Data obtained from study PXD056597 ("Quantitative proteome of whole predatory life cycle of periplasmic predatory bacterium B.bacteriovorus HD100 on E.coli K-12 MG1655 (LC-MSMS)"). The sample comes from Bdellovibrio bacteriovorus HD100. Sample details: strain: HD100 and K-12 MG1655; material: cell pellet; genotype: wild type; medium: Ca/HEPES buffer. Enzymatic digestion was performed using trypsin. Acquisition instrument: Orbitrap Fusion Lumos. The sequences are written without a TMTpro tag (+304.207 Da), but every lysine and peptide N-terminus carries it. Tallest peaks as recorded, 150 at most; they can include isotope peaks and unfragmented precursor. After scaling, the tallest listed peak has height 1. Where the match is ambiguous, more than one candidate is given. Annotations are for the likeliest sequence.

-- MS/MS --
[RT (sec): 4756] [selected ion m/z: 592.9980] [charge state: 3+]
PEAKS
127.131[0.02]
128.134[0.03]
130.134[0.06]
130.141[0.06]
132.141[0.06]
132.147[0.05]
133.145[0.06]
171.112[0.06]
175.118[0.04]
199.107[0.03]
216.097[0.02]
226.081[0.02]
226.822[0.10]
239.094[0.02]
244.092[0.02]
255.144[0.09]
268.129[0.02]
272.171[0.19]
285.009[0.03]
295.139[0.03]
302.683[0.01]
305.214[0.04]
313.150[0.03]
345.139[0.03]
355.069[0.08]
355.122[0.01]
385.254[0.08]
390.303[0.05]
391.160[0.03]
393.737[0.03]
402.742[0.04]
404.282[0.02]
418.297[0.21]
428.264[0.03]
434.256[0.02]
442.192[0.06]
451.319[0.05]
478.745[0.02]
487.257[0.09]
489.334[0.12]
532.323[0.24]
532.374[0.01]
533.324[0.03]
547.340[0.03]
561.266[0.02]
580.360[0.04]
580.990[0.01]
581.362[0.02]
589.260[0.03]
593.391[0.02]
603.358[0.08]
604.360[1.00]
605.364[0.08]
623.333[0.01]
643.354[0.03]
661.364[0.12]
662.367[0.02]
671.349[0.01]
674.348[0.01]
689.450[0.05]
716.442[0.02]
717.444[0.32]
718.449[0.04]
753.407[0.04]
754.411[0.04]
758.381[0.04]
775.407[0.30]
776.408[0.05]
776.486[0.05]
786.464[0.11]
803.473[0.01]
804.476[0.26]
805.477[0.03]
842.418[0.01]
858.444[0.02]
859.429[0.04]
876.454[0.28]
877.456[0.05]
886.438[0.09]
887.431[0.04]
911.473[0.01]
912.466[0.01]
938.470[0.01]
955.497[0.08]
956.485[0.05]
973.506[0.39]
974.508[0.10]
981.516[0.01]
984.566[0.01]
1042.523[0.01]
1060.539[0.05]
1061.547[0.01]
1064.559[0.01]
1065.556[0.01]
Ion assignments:
  175.118 y1 +R
  272.171 y2 +P
  385.254 y3 +I
  532.323 y4 +F
  661.364 y5 +E
  775.407 y6 +N
  876.454 y7 +T
  973.506 y8 +P
  487.257 y8++
  1060.539 y9 +S
  418.297 b1 +I
  489.334 b2 +A
  604.360 b3 +D
  717.444 b4 +L
  804.476 b5 +S
  255.144 y2-NH3
  643.354 y5-H2O
  758.381 y6-NH3
  858.444 y7-H2O
  859.429 y7-NH3
  955.497 y8-H2O
  956.485 y8-NH3
  478.745 y8-NH3++
  1042.523 y9-H2O
  786.464 b5-H2O
  984.566 b7-H2O
  390.303 a1
  689.450 a4
  776.486 a5
  171.112 internal PT-CO
  199.107 internal PT
  216.097 internal TN
  226.081 internal NE-H2O
  244.092 internal NE
  295.139 internal PTN-H2O
  313.150 internal PTN
  345.139 internal TNE
  391.160 internal NEF
  442.192 internal PTNE
  589.260 internal PTNEF
  305.214 whole tag
  127.131 reporter ion
  128.134 reporter ion
  130.134 reporter ion
  130.141 reporter ion
  132.141 reporter ion
  132.147 reporter ion
  133.145 reporter ion
  533.324 y4 M+1
  605.364 b3 M+1
  662.367 y5 M+1
  718.449 b4 M+1
  776.408 y6 M+1
  805.477 b5 M+1
  877.456 y7 M+1
  974.508 y8 M+1
  1061.547 y9 M+1
Matches:
- IADLSPTNEFIPR (confidence 99%)
Modifications: only the fixed ones
Calculated monoisotopic mass: 1775.9742 Da
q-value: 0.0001
Source protein: Glycine dehydrogenase (decarboxylating) (gcvP, Q6MPZ6)